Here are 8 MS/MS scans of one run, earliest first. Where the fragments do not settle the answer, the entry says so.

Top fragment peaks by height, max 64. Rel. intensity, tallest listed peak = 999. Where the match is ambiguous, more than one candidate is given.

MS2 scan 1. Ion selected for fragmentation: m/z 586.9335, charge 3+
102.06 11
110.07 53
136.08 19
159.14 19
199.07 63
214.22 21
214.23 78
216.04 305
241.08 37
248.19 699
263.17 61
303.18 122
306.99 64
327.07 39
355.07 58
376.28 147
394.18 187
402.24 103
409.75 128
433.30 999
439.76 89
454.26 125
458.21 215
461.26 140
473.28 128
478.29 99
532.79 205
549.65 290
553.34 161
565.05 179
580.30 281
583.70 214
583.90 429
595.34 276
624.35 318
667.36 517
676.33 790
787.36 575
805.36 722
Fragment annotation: 303.18 is y(3) +GAR, 402.24 is y(4) +V, 473.28 is y(5) +A, 805.36 is y(8) +GDC[+57.0215], 454.26 is b(2) +[+229.1629]-HS, 553.34 is b(3) +V, 787.36 is y(8)-H2O, 394.18 is y(8)-H2O^2, 110.07 is immonium H, 136.08 is immonium Y, 216.04 is immonium Y(ph)
Peptide call: [+229.1629]-HSVTGY[+79.9663]GDC[+57.0215]AVGAR (prob. 80%); or [+229.1629]-HSVT[+79.9663]GYGDC[+57.0215]AVGAR (prob. 10%)

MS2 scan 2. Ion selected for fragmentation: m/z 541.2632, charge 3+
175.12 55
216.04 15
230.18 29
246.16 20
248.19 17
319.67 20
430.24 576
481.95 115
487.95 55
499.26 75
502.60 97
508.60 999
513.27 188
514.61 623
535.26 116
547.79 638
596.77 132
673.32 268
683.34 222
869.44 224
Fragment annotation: 175.12 is y(1) +R, 246.16 is y(2) +A, 430.24 is y(4) +PS, 673.32 is b(3) +[+229.1629]-IY[+79.9663]S, 869.44 is b(5) +PV, 513.27 is b(6)^2 +R, 596.77 is b(7)^2 +S[+79.9663], 499.26 is y(5)-H3PO4, 547.79 is b(7)-H3PO4^2, 508.60 is prec-H3PO4^3, 535.26 is prec-H2O^3, 216.04 is immonium Y(ph)
Peptide call: [+229.1629]-IY[+79.9663]SPVRS[+79.9663]PSAR (prob. 98%)
Mods: a TMT 6/10/11-plex tag on the N-terminus, phosphorylation on Y2 and phosphorylation on S7
Elemental formula: C62[13C]4H111N18[15N]O24P2
Calculated monoisotopic mass: 1620.7629 Da
Share of listed intensity explained: 74%
Order taken from the database: I1-S3, P4-V5, P8-S9

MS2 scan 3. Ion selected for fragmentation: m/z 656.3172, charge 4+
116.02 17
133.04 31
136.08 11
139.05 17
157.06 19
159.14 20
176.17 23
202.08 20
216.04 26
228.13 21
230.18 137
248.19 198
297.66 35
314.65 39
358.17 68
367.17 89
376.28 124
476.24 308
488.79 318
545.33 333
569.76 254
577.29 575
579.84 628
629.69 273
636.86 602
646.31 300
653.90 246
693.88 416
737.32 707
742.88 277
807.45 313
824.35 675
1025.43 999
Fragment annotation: 376.28 is y(1) +K[+229.1629], 488.79 is y(3)^2 +Y[+79.9663]K[+229.1629], 545.33 is y(4)^2 +I, 742.88 is y(7)^2 +NNS[+79.9663], 476.24 is b(2) +[+229.1629]-MD, 577.29 is b(3) +T, 737.32 is b(4) +C[+57.0215], 824.35 is b(5) +S, 1025.43 is b(7) +SN, 579.84 is y(5)-H3PO4^2, 636.86 is y(6)-H3PO4^2, 693.88 is y(7)-H3PO4^2, 807.45 is y(9)-H3PO4^2, 202.08 is int SN, 133.04 is immonium C(cam), 136.08 is immonium Y, 216.04 is immonium Y(ph)
Peptide call: [+229.1629]-MDTC[+57.0215]SSNLNNS[+79.9663]IY[+79.9663]K[+229.1629]K[+229.1629] (prob. 99%)
Mods: a TMT 6/10/11-plex tag on the N-terminus, carbamidomethylation on C4, phosphorylation on S11, phosphorylation on Y13, a TMT 6/10/11-plex tag on K14 and a TMT 6/10/11-plex tag on K15
Elemental formula: C96[13C]12H181N24[15N]3O39P2S2
Calculated monoisotopic mass: 2621.2240 Da
Share of listed intensity explained: 78%
Order taken from the database: M1-D2, S6-N7, N9-S11, Y13-K14

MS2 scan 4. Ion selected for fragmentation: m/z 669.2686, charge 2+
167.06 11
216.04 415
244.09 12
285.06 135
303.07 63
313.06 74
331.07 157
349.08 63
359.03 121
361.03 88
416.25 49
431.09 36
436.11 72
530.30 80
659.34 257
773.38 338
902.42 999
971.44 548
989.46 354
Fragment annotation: 349.08 is y(2) +Y[+79.9663]S, 436.11 is y(3) +S, 416.25 is b(1) +[+229.1629]-W, 530.30 is b(2) +N, 659.34 is b(3) +E, 773.38 is b(4) +N, 902.42 is b(5) +E, 989.46 is b(6) +S, 331.07 is y(2)-H2O, 971.44 is b(6)-H2O, 244.09 is int NE, 216.04 is immonium Y(ph)
Peptide call: [+229.1629]-WNENESY[+79.9663]S (prob. 99%)
Mods: a TMT 6/10/11-plex tag on the N-terminus and phosphorylation on Y7
Elemental formula: C52[13C]4H78N12[15N]O23P
Calculated monoisotopic mass: 1336.5176 Da
Share of listed intensity explained: 86%
Order taken from the database: Y7-S8

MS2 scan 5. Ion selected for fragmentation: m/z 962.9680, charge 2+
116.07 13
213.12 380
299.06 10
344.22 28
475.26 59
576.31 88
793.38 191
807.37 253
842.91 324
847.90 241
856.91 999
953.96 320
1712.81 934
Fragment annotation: 116.07 is y(1) +P, 213.12 is y(2) +P, 344.22 is b(1) +[+229.1629]-N, 475.26 is b(2) +M, 576.31 is b(3) +T, 807.37 is b(11)^2, 1712.81 is b(12) +V, 856.91 is b(12)^2, 847.90 is b(12)-H2O^2, 953.96 is prec-H2O^2
Peptide call: [+229.1629]-NMTPYRSPPPY[+79.9663]VPP (prob. 60%); or [+229.1629]-NMTPY[+79.9663]RSPPPYVPP (prob. 25%)

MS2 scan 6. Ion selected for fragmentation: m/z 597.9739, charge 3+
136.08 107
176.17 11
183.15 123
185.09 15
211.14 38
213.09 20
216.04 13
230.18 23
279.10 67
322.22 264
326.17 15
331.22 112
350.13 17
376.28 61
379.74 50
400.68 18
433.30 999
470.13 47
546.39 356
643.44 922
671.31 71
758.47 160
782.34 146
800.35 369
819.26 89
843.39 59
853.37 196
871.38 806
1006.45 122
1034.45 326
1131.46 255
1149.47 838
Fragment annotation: 376.28 is y(1) +K[+229.1629], 433.30 is y(2) +G, 546.39 is y(3) +I, 643.44 is y(4) +P, 322.22 is y(4)^2, 758.47 is y(5) +D, 379.74 is y(5)^2, 671.31 is b(3) +[+229.1629]-TPY[+79.9663], 800.35 is b(4) +E, 871.38 is b(5) +A, 1034.45 is b(6) +Y, 1149.47 is b(7) +D, 782.34 is b(4)-H2O, 853.37 is b(5)-H2O, 1131.46 is b(7)-H2O, 843.39 is a(5), 1006.45 is a(6), 183.15 is int PI-CO, 185.09 is int DP-CO, 211.14 is int PI, 213.09 is int DP, 279.10 is int YD, 326.17 is int DPI, 350.13 is int AYD, 470.13 is int PY[+79.9663]E, 136.08 is immonium Y, 216.04 is immonium Y(ph)
Peptide call: [+229.1629]-TPY[+79.9663]EAYDPIGK[+229.1629] (prob. 99%)
Mods: a TMT 6/10/11-plex tag on the N-terminus, phosphorylation on Y3 and a TMT 6/10/11-plex tag on K11
Elemental formula: C74[13C]8H125N14[15N]2O26P
Calculated monoisotopic mass: 1790.8898 Da
Share of listed intensity explained: 96%
Order taken from the database: T1-Y3

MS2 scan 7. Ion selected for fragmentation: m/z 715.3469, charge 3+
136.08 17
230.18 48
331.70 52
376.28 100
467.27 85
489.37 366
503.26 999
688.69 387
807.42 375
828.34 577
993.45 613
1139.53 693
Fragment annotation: 376.28 is y(1) +K[+229.1629], 489.37 is y(2) +L, 1139.53 is y(6), 331.70 is b(3)^2 +[+229.1629]-FER, 503.26 is b(6)^2 +PMD, 828.34 is b(10)^2, 136.08 is immonium Y
Peptide call: [+229.1629]-FERPMDY[+79.9663]YEDLK[+229.1629] (prob. 45%); or [+229.1629]-FERPMDYY[+79.9663]EDLK[+229.1629] (prob. 45%)

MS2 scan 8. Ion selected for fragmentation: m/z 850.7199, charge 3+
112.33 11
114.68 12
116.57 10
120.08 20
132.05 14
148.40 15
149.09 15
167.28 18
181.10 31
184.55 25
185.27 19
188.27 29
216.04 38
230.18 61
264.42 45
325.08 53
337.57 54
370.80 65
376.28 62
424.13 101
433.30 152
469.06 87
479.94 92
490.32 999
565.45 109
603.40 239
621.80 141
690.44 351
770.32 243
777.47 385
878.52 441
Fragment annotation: 376.28 is y(1) +K[+229.1629], 433.30 is y(2) +G, 603.40 is y(4) +LG, 690.44 is y(5) +S, 777.47 is y(6) +S, 878.52 is y(7) +T, 490.32 is b(2) +[+229.1629]-FL, 120.08 is immonium F, 216.04 is immonium Y(ph)
Peptide call: [+229.1629]-FLEENS[+79.9663]SDPTY[+79.9663]TSSLGGK[+229.1629] (prob. 25%); or [+229.1629]-FLEENSS[+79.9663]DPTY[+79.9663]TSSLGGK[+229.1629] (prob. 25%); or [+229.1629]-FLEENS[+79.9663]S[+79.9663]DPTYTSSLGGK[+229.1629] (prob. 20%); or [+229.1629]-FLEENS[+79.9663]SDPT[+79.9663]YTSSLGGK[+229.1629] (prob. 5%); or other (prob. 25%)

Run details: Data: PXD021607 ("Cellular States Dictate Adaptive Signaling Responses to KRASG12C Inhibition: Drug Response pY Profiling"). Sample organism: Homo sapiens. Sample conditions: material: KRAS G12C lung cancer cell lines; genotype: KRAS G12C; extract: phosphotyrosine peptide enrichment (anti-pY-1000 and IMAC). Protein cleavage by trypsin. Acquired on Q Exactive.